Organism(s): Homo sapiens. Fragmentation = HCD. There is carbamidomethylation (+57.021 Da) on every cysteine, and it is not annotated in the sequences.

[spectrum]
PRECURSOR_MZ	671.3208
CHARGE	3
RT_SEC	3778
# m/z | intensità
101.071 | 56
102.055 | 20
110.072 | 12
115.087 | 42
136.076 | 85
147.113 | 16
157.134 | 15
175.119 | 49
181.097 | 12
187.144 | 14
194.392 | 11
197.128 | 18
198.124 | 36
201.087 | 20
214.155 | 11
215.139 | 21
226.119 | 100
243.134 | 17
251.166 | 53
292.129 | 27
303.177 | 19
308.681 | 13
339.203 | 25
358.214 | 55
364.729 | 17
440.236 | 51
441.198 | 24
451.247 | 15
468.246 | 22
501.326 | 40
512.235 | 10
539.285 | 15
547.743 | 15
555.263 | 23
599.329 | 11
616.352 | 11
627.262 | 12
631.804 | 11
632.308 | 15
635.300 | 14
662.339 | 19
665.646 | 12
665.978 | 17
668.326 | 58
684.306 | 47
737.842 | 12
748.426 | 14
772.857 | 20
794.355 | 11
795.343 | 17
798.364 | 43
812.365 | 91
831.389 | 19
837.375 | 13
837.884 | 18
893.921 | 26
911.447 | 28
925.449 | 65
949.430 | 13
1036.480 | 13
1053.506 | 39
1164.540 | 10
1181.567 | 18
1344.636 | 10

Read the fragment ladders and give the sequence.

The precursor at m/z 671.3208, charge 3+, has a neutral mass of 2010.941 Da.

y series from the C-terminal end, starting value H2O + H+ (19.018):
y1 175.119: +156.101 = R
y2 303.177: +128.058 = Q
y3 440.236: +137.059 = H
y4 555.263: +115.027 = D
y5 684.306: +129.043 = E
y6 812.365: +128.059 = Q
y7 925.449: +113.084 = L/I
y8 1053.506: +128.057 = Q
y9 1181.567: +128.061 = Q
y10 1344.636: +163.069 = Y
Difference between MH+ and the last y ion: 667.31 = a gap, not read here

b series, reading in from the N-terminus, initial value a proton (1.007):
b2 226.119: +225.112 = possibly P + Q
b3 339.203: +113.084 = L/I
b4 468.246: +129.043 = E
b5 539.285: +71.039 = A
b6 668.326: +129.041 = E
b7 831.389: +163.063 = Y

Putting the steps together: [225.112 Da]LEAEYQQLQEDHQR. This is not a full sequence. L stands for leucine or isoleucine, which have the same mass.

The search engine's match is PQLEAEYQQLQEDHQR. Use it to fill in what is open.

225.112 = PQ (calculated 225.111)
Peptide mass: 2010.940 Da (calculated).

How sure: very strong
Matched peaks:
101.071  immonium Q
102.055  immonium E
110.072  immonium H
136.076  immonium Y
175.119  y1
198.124  a2
201.087  internal EA
215.139  internal LE-CO
226.119  b2
243.134  internal LE
292.129  internal YQ
303.177  y2
339.203  b3
440.236  y3
468.246  b4
539.285  b5
555.263  y4
665.646  p-NH3^3
665.978  p-NH3^3 M+1
668.326  b6
684.306  y5
772.857  y12^2
794.355  y6-H2O
795.343  y6-NH3
812.365  y6
831.389  b7
837.375  y13^2
837.884  y13^2 M+1
893.921  y14^2
925.449  y7
949.430  y15-NH3^2
1036.480  y8-NH3
1053.506  y8
1164.540  y9-NH3
1181.567  y9
1344.636  y10